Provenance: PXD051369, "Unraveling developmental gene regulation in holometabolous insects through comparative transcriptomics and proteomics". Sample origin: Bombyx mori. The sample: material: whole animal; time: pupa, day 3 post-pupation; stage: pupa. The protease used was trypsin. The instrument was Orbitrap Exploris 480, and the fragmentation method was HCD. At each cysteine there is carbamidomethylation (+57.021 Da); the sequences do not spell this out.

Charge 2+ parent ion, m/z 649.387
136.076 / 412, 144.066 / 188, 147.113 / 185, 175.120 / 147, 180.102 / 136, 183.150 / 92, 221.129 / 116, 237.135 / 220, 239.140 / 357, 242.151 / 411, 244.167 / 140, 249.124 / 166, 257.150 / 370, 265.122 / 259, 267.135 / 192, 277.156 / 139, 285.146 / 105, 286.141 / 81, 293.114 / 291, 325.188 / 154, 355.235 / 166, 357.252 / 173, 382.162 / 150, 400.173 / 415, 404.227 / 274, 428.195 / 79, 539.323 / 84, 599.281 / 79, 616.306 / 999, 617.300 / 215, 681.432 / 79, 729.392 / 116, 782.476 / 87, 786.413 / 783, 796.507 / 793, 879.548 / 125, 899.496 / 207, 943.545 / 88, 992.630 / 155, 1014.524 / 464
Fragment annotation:
  175.120 y1 +R
  796.507 y7
  943.545 y8 +M[+15.9949]
  242.151 b2 +LQ
  355.235 b3 +L
  879.548 y8-CH4SO
  992.630 y9-CH4SO
Proposed sequence: LQLM[+15.9949]PILGQLR
Probability correct: 0.90
Other candidates: -
Modified residues: oxidation on M4 | Molecular formula: C58H104N16O15S | Calculated mass: 1296.7588 Da | Matched intensity: 19% | Protein match: Methenyltetrahydrofolate synthase domain-containing protein (A0A8R2AK25) | Species: Bombyx mori | Residues whose order the peaks leave open: L1-Q2, P5-L10